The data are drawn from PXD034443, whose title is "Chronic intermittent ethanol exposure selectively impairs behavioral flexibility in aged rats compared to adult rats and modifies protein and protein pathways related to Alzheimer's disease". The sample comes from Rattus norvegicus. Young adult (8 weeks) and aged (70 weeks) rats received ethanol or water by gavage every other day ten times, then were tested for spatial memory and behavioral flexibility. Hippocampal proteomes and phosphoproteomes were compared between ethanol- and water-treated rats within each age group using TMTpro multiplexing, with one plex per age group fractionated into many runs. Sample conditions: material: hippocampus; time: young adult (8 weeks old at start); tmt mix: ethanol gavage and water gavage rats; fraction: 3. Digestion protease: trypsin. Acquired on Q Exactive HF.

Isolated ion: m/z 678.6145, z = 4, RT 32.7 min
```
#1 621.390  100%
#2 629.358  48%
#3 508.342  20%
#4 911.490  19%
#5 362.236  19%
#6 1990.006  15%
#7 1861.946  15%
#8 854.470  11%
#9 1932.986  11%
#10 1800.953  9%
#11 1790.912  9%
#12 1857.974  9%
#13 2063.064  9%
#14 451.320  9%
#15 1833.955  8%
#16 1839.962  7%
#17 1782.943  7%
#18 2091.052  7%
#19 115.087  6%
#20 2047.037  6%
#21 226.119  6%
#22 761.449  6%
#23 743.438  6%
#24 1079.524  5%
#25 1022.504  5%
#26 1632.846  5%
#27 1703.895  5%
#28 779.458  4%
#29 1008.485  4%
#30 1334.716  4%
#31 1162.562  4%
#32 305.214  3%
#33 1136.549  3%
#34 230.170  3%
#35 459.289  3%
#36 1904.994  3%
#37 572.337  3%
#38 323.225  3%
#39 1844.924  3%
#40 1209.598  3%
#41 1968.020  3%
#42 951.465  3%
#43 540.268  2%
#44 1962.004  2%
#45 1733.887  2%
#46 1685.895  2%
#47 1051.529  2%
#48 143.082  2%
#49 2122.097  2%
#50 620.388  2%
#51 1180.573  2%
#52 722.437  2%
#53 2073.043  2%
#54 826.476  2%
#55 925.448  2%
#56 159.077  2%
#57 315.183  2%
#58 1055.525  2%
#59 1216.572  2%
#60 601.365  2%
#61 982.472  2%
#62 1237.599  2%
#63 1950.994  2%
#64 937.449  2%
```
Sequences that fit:
#1 [+304.2071]-GPP[+15.9949]GPQGPP[+15.9949]GRP[+15.9949]GQTGAAGTP[+15.9949]GK[+304.2071] [0.75]
What each peak is: 115.087 -> int(AA-CO), 143.082 -> int(AA), 159.077 -> int(TG), 226.119 -> int(PQ), 305.214 -> cleaved tag, 362.236 -> b1, 451.320 -> y1, 459.289 -> b2, 508.342 -> y2, 572.337 -> b3, 601.365 -> a4, 621.390 -> y3, 629.358 -> b4, 722.437 -> y4, 761.449 -> y5-H2O, 779.458 -> y5, 826.476 -> a6, 854.470 -> b6, 911.490 -> b7, 1334.716 -> b11, 1632.846 -> b14, 1685.895 -> y15-H2O, 1703.895 -> y15, 1733.887 -> b15, 1782.943 -> y16-H2O, 1790.912 -> b16, 1800.953 -> y16, 1833.955 -> a17, 1839.962 -> y17-H2O, 1844.924 -> b17-NH3, 1857.974 -> y17, 1861.946 -> b17, 1904.994 -> a18, 1932.986 -> b18, 1962.004 -> a19, 1968.020 -> y18-H2O, 1990.006 -> b19, 2063.064 -> a20, 2073.043 -> b20-H2O, 2091.052 -> b20, 2122.097 -> y20-H2O